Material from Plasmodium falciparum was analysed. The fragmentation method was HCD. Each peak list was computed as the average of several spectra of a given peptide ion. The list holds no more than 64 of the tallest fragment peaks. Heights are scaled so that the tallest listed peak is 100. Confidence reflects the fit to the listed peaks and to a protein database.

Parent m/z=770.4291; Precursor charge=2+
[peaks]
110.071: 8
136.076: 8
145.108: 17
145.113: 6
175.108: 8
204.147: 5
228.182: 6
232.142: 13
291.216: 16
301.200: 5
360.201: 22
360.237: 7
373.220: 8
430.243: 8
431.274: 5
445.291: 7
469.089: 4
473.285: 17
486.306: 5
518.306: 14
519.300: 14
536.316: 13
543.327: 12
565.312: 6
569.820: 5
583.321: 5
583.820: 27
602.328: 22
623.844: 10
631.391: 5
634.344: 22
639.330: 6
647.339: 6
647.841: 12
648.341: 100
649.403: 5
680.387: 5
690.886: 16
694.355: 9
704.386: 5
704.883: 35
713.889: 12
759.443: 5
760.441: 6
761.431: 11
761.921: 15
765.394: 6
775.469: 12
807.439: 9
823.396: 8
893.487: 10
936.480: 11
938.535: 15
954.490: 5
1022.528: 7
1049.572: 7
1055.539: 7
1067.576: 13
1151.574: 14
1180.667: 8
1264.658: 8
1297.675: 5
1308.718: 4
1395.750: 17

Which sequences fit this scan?
(itraq4)-SQLEYK(itraq4)EEIL (confidence 0.99)

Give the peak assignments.
136.076	Imm-Y
145.108	tag ion
204.147	a1
232.142	b1
360.201	b2
445.291	a3
473.285	b3
519.300	b6^2
565.312	EYK(itraq4) internal
583.820	b7^2
602.328	b4
639.330	b8-18^2
648.341	b8^2
694.355	EYK(itraq4)E internal
704.883	b9^2
761.431	precursor-18^2
761.921	precursor-17^2
765.394	b5
775.469	y5
938.535	y6
1049.572	y7-18
1067.576	y7
1180.667	y8
1308.718	y9